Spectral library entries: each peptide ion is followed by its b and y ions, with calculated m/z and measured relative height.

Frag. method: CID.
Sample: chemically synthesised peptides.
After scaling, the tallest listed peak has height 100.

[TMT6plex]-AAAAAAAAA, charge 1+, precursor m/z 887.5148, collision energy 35
301.207 3 b1
372.244 7 b2
443.282 14 b3
514.319 23 b4
585.356 42 b5
587.315 3 y8
656.393 65 b6
727.430 100 b7
798.467 99 b8

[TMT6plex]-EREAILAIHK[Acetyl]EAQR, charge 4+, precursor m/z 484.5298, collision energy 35
175.119 4 y1
258.161 5 b2 2+
303.178 3 y2
308.507 4 y7 3+
322.682 4 b3 2+
337.185 15 y5 2+
358.200 2 b4 2+
359.213 2 b1
374.215 22 y3
405.714 37 y6 2+
407.575 7 y10 3+
414.742 3 b5 2+
421.585 14 b9 3+
462.257 5 y7 2+
471.285 13 b6 2+
474.268 2 y12 3+
497.775 3 y8 2+
503.257 51 y4
506.803 100 b7 2+
515.314 2 b2
521.302 36 b11 3+
526.302 5 y13 3+
544.981 18 b12 3+
554.317 7 y9 2+
563.345 81 b8 2+
587.667 13 b13 3+
610.859 4 y10 2+
631.875 45 b9 2+
646.378 4 y11 2+
673.363 69 y5
710.899 4 y12 2+
716.927 1 b10 2+
810.422 9 y6
816.967 2 b12 2+
941.562 1 b6
1012.599 11 b7
1125.683 9 b8

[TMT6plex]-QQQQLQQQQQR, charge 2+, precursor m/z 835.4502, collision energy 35
303.178 8 y2
358.229 39 b1
431.236 22 y3
486.287 38 b2
528.781 1 y8 2+
559.295 28 y4
592.810 1 y9 2+
614.346 51 b3
687.353 37 y5
742.405 84 b4
815.412 55 y6
855.489 50 b5
928.496 51 y7
983.547 100 b6
1056.554 54 y8
1111.606 39 b7
1184.613 59 y9
1239.664 28 b8
1312.672 83 y10
1367.723 22 b9
1495.781 30 b10

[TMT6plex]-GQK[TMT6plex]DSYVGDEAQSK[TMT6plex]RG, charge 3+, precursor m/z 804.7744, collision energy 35
287.192 2 b1
338.719 1 y4 2+
386.758 1 b3 2+
402.748 3 y5 2+
415.250 2 b2
438.267 16 y6 2+
444.271 16 b4 2+
487.787 9 b5 2+
502.788 54 y7 2+
560.301 5 y8 2+
569.319 10 b6 2+
588.812 6 y9 2+
589.398 4 y3
618.853 10 b7 2+
638.346 4 y10 2+
647.364 5 b8 2+
676.430 10 y4
704.877 30 b9 2+
763.394 49 y12 2+
769.399 17 b10 2+
772.508 100 b3
820.908 7 y13 2+
868.946 3 b12 2+
875.526 4 y6
887.535 30 b4
912.462 3 b13 2+
974.567 1 b5
999.536 3 y14 2+
1004.569 11 y7
1091.091 6 b14 2+
1119.596 18 y8
1137.630 4 b6
1176.617 7 y9
1236.699 1 b7
1275.685 2 y10
1408.747 20 b9
1525.781 5 y12
1537.790 2 b10

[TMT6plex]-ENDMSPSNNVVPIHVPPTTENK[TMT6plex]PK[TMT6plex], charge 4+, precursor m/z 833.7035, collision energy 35
359.213 1 b1
376.276 1 y1
415.797 2 y3 2+
472.818 2 y4 2+
473.328 4 y2
490.629 2 y9 3+
569.338 3 y11 3+
588.283 5 b3
639.384 14 y13 3+
672.407 4 y14 3+
686.914 3 y8 2+
705.429 2 y15 3+
719.323 4 b4
735.440 100 y9 2+
743.444 2 y16 3+
784.974 15 y10 2+
806.355 15 b5
853.504 5 y11 2+
882.433 11 b14 2+
903.408 1 b6
910.046 2 y12 2+
915.510 5 y21 3+
931.967 15 b15 2+
953.829 4 b22 3+
958.572 48 y13 2+
991.867 1 y23 3+
1008.106 6 y14 2+
1104.483 1 b8
1218.526 2 b9
1317.594 2 b10
1416.663 8 b11
1469.873 7 y9

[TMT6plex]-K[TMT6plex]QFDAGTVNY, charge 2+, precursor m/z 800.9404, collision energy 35
296.124 3 y2
524.813 6 b5 2+
553.262 6 y5
587.428 3 b1
603.848 30 b7 2+
624.299 4 y6
653.382 36 b8 2+
710.403 100 b9 2+
715.487 3 b2
862.555 3 b3
977.582 18 b4
1048.619 4 b5
1105.641 3 b6
1206.688 4 b7
1305.757 5 b8

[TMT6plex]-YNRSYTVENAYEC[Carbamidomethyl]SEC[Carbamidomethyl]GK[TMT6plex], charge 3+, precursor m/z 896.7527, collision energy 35
376.276 6 y1
433.297 2 y2
485.220 1 y6 2+
507.276 1 b2
557.298 2 b7 2+
593.328 5 y3
621.819 5 b8 2+
678.841 6 b9 2+
714.359 9 b10 2+
722.370 3 y4
750.410 3 b4
788.334 3 y11 2+
795.891 7 b11 2+
809.402 8 y5
837.869 3 y12 2+
860.412 100 b12 2+
888.393 9 y13 2+
913.473 1 b5
940.428 5 b13 2+
969.433 6 y6
983.944 1 b14 2+
1013.440 1 y15 2+
1048.465 5 b15 2+
1091.491 2 y16 2+
1098.476 4 y7
1113.589 2 b7
1128.480 1 b16 2+
1148.512 2 y17 2+
1156.991 1 b17 2+
1242.632 1 b8
1261.539 2 y8
1332.576 1 y9
1356.675 1 b9
1446.619 2 y10
1590.775 1 b11

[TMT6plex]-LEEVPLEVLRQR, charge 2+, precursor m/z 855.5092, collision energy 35
303.178 7 y2
343.254 16 b1
459.279 2 y3
472.297 34 b2
505.809 5 y8 2+
555.343 11 y9 2+
572.363 5 y4
601.339 100 b3
619.864 11 y10 2+
671.431 34 y5
684.386 2 y11 2+
700.408 70 b4
704.424 18 b10 2+
768.453 36 b11 2+
797.461 5 b5
800.474 5 y6
910.545 7 b6
913.558 5 y7
1010.611 45 y8
1039.587 34 b7
1109.679 36 y9
1138.656 11 b8
1238.722 16 y10
1251.740 7 b9
1367.764 14 y11
1407.841 9 b10
1535.899 14 b11

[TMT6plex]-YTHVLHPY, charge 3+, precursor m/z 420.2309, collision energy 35
182.081 1 y1
279.134 63 y2
314.676 2 y5 2+
316.174 19 b3 2+
365.708 42 b4 2+
383.206 8 y6 2+
393.234 9 b1
416.193 2 y3
433.730 1 y7 2+
490.779 100 b6 2+
494.281 10 b2
529.277 12 y4
539.306 4 b7 2+
628.345 10 y5
631.340 9 b3
730.409 6 b4
843.493 16 b5